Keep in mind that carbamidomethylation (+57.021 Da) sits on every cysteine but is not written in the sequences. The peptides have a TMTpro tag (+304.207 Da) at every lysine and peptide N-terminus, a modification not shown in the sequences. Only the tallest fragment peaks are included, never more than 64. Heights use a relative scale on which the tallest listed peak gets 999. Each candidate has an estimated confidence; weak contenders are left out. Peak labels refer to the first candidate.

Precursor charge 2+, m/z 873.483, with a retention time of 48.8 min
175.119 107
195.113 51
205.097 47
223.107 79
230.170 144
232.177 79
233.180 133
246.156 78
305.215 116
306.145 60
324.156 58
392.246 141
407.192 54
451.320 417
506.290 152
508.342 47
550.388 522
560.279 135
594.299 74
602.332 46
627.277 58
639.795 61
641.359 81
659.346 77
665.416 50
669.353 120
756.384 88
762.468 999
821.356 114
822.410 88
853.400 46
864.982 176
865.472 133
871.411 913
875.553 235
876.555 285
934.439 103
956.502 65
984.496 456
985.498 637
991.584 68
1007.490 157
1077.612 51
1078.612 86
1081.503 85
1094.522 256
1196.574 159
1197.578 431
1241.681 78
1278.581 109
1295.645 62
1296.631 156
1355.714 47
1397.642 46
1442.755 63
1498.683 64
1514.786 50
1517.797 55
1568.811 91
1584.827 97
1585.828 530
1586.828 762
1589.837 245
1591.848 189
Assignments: 451.320 (y1 +K) | 550.388 (y2 +V) | 665.416 (y3 +D) | 762.468 (y4 +P) | 875.553 (y5 +I) | 1077.612 (y7 +SD) | 392.246 (b1 +S) | 506.290 (b2 +N) | 669.353 (b3 +Y) | 756.384 (b4 +S) | 871.411 (b5 +D) | 984.496 (b6 +I) | 1196.574 (b8 +PD) | 1295.645 (b9 +V) | 853.400 (b5-18) | 641.359 (a3) | 956.502 (a6) | 305.215 (tag ion)
Putative IDs:
1) SNYSDIPDVK, 0.99
Calculated monoisotopic mass: 1744.9493 Da
Intensity explained: 41%
From protein: Volume-regulated anion channel subunit LRRC8B (Lrrc8b, Q5DU41)
Protein's organism: Mus musculus
Neutral mass: 1744.951 Da

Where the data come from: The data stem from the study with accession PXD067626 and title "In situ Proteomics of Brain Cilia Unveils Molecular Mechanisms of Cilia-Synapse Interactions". The biological source of the sample is Mus musculus. The sample: extract: streptavidin-enriched biotinylated proteins; fraction: fraction 4. Cleavage enzyme: trypsin. Spectra were acquired by HCD fragmentation.